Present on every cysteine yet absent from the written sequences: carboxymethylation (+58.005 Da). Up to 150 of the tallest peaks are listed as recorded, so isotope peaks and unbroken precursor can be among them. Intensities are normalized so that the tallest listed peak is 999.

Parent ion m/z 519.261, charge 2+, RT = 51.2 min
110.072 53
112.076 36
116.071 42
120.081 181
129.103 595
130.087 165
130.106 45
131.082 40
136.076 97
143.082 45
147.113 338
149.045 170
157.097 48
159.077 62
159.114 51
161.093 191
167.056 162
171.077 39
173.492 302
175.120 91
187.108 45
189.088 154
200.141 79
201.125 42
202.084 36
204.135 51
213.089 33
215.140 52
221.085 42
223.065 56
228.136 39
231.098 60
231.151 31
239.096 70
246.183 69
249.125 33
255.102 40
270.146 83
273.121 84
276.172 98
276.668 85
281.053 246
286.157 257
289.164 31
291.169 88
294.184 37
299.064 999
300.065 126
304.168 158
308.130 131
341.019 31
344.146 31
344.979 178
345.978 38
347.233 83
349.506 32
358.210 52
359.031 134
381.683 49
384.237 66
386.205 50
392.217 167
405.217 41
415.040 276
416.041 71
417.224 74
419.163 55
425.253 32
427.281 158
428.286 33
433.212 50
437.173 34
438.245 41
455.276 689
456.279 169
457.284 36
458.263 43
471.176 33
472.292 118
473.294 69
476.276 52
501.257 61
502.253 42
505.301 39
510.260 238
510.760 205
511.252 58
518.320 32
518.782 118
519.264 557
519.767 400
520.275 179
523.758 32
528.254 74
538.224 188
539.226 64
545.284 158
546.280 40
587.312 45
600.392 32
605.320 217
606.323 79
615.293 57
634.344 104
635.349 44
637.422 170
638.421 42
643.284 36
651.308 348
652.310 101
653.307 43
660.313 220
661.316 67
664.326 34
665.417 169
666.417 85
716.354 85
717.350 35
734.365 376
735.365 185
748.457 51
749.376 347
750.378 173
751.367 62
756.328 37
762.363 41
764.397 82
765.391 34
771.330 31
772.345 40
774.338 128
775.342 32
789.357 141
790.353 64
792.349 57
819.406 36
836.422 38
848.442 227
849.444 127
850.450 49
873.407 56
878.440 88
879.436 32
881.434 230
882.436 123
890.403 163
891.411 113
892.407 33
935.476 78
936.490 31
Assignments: 147.11 = y1 +K | 246.18 = y2 +V | 347.23 = y3 +T | 476.28 = y4 +E | 605.32 = y5 +E | 734.37 = y6 +E | 881.43 = y7 +F | 157.10 = b1 +[Formyl]-K | 304.17 = b2 +F | 433.21 = b3 +E | 792.35 = b6 +EET | 130.09 = y1-NH3 | 458.26 = y4-H2O | 587.31 = y5-H2O | 716.35 = y6-H2O | 286.16 = b2-H2O | 273.12 = b4-NH3 2+ | 774.34 = b6-H2O | 873.41 = b7-H2O | 129.10 = a1 | 276.17 = a2 | 405.22 = a3 | 510.26 = p-H2O 2+ | 519.26 = p 2+ | 120.08 = imm F | 130.11 = a1 M+1 | 510.76 = p-H2O 2+ M+1 | 519.77 = p 2+ M+1 | 606.32 = y5 M+1 | 735.37 = y6 M+1 | 775.34 = b6-H2O M+1 | 882.44 = y7 M+1
Top candidate: [Formyl]-KFEEETVK
Confidence in the match: fair
Alternative assignments: K[Formyl]FEEETVK (speculative)
These differ only in where the modification sits.
Source protein: Eukaryotic translation initiation factor 5B (EIF5B, O60841) | Measured neutral mass: 1036.507 Da

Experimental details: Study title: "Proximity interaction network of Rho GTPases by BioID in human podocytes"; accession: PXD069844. The sample originates from Homo sapiens. Sample conditions: material: immortalized podocytes, streptavidin pulldown; treatment: BioID bait Cdc42; genotype: wild type. enzyme=trypsin. Analysis was carried out on Orbitrap Fusion.